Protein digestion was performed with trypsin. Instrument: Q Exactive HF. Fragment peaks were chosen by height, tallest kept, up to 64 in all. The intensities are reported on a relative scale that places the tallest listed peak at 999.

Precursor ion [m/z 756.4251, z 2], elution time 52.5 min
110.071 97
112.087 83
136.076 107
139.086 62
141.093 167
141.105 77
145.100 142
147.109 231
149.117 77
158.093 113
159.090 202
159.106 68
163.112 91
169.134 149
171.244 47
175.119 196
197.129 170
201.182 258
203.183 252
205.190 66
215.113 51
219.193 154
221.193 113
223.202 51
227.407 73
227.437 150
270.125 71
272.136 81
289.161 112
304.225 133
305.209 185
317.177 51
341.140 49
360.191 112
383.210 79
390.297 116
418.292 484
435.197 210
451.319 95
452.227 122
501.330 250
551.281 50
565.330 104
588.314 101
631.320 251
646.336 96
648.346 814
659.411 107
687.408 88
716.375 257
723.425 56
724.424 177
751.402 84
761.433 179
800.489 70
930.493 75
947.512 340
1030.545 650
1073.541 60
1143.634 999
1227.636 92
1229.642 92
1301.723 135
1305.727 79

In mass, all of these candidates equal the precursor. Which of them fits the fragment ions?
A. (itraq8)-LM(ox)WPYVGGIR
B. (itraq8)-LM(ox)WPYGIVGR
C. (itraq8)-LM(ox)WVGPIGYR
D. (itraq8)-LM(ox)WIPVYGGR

Which one? D, (itraq8)-LM(ox)WIPVYGGR. Tally of matched b and y ions: 6 for A, 6 for B, 6 for C and 9 for D.

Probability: 90%
Labelled peaks: 175.119 y1, 289.161 y3, 452.227 y4, 648.346 y6, 761.433 y7, 947.512 y8, 418.292 b1, 565.330 b2, 751.402 b3, 158.093 y1-17, 215.113 y2-17, 272.136 y3-17, 435.197 y4-17, 631.320 y6-17, 930.493 y8-17, 1030.545 y9-64, 501.330 b2-64, 687.408 b3-64, 390.297 a1, 723.425 a3, 724.424 p-64^2, 360.191 internal PVY, 112.087 Imm-R-17, 136.076 Imm-Y, 159.090 Imm-W